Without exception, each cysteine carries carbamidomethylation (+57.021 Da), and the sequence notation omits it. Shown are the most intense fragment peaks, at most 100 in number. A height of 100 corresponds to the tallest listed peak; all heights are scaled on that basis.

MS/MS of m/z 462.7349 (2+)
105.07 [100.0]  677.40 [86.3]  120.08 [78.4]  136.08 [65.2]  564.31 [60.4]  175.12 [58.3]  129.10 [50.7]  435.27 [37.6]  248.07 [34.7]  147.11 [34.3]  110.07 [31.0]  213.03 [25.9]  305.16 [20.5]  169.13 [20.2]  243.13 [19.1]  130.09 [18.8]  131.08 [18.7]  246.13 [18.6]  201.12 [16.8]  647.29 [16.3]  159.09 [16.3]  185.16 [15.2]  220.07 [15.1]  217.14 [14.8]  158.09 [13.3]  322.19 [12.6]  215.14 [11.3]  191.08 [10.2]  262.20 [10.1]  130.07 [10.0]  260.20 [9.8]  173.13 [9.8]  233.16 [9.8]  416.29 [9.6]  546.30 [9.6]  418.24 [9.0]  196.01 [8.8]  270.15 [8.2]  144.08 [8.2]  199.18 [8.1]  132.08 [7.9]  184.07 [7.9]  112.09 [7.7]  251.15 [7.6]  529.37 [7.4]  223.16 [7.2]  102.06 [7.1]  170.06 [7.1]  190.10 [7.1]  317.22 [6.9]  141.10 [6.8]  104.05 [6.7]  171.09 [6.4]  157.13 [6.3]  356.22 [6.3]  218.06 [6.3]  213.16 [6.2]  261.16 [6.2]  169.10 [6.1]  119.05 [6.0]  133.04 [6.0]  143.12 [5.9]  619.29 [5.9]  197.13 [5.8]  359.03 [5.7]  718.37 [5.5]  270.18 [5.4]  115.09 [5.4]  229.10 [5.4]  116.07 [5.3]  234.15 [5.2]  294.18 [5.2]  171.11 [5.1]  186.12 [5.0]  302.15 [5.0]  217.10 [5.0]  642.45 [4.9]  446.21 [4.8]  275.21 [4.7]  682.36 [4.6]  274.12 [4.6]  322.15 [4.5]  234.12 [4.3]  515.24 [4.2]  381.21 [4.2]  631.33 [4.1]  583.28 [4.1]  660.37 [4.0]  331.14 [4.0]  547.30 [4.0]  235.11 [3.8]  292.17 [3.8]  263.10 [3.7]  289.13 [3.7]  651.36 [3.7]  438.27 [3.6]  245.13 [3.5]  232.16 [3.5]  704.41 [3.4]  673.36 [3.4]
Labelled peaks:
- y1, 175.12
- y2, 322.19
- y3, 435.27
- y4, 564.31
- y5, 677.40
- b2, 248.07
- y1-NH3, 158.09
- y2-NH3, 305.16
- y3-NH3, 418.24
- y4-H2O, 546.30
- y5-NH3, 660.37
- a2, 220.07
- internal LEL, 356.22
- imm E, 102.06
- imm R-NH3, 112.09
- imm F, 120.08
- imm C(cam), 133.04
Interpretation: SCLELFR
Est. probability: 0.99
Other candidates: none found
Mods: only the fixed ones
Elemental formula: C40H65N11O12S
Monoisotopic mass: 923.4535 Da
Precursor mass error: +1.9 ppm
Matched intensity: 35%
Bond coverage: 5 of 6
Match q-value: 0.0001
Species: Neurospora crassa
Observed mass: 923.455 Da
Residues the ladder does not order: S1-C2

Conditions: Sample source (organism): Neurospora crassa. The sample: strain: FGSC 2489; genotype: wild type; medium: Vogel's salts, pre-grown on 2% sucrose; treatment: glucomannodextrins; dose: 2 mM; time: 2 minute. Digestion protease: trypsin. For these measurements the instrument was Q Exactive.